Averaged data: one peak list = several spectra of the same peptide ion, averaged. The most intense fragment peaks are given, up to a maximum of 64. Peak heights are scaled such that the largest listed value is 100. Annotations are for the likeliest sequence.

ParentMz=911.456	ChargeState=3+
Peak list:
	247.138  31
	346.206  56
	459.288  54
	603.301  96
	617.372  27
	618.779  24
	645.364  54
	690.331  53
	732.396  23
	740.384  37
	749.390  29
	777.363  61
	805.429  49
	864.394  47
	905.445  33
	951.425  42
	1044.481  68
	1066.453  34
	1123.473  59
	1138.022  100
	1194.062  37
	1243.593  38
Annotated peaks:
603.301 → y7
690.331 → y8
777.363 → y9
864.394 → y10
951.425 → y11
1066.453 → y12
1123.473 → y13
618.779 → y14++
1044.481 → y22++
1194.062 → y24++
1243.593 → y25++
247.138 → b2
346.206 → b3
459.288 → b4
645.364 → b5
732.396 → b6
805.429 → b14++
617.372 → a5
905.445 → parent-H2O+++
Leading candidate: FVVLWSIQDHISALGDSSSSPGASGSK
ID confidence: 99%
Modified residues: none | Theoretical neutral mass: 2731.3453 Da | Share of listed intensity explained: 84% | Bonds covered: 13 of 26

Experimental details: The sample is from Zea mays. The method of fragmentation was CID.